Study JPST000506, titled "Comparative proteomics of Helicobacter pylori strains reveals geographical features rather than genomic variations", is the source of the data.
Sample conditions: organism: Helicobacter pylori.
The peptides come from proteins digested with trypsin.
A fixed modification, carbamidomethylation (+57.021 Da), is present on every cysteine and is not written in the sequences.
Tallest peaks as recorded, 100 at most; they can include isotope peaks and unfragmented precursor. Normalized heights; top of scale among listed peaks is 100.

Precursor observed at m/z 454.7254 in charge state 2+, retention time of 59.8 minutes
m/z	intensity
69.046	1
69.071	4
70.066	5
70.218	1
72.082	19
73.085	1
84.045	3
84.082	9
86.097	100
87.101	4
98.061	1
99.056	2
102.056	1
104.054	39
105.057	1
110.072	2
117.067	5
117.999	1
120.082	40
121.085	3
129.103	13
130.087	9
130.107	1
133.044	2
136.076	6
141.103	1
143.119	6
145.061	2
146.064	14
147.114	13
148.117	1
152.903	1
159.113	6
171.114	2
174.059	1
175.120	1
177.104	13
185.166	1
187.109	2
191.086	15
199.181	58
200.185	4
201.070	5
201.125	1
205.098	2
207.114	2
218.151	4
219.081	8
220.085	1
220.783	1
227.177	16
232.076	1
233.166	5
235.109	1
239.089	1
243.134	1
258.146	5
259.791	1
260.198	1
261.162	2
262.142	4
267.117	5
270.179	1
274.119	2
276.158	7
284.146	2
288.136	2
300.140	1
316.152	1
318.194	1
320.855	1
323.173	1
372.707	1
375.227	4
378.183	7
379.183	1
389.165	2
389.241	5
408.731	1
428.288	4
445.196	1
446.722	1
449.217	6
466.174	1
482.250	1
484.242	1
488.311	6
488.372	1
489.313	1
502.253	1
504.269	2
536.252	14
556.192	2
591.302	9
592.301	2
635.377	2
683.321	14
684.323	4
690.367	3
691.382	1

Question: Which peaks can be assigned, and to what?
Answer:
147.114  y1 +K
276.158  y2 +E
389.241  y3 +L
504.269  y4 +D
591.302  y5 +S
690.367  y6 +V
219.081  b2 +MS
129.103  y1-H2O
130.087  y1-NH3
258.146  y2-H2O
201.070  b2-H2O
300.140  b3-H2O
191.086  a2
159.113  internal SV-CO
187.109  internal SV
243.134  internal LE
316.152  internal SDL
445.196  internal SDLE
72.082  imm V
84.045  imm E-H2O
84.082  imm K-NH3
86.097  imm L/I
102.056  imm E
104.054  imm M
73.085  imm V 13C
87.101  imm L/I 13C
105.057  imm M 13C
130.107  y1-H2O 13C
148.117  y1 13C
220.085  b2 13C
592.301  y5 13C

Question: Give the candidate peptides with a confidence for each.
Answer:
  MSVSDLEK (0.99)
Likely co-fragmented peptide: ILFSACAK (2+, m/z 455.25): y2 218.151, b2 227.177, y3 378.183, y4 449.217, y5 536.252, y6 683.321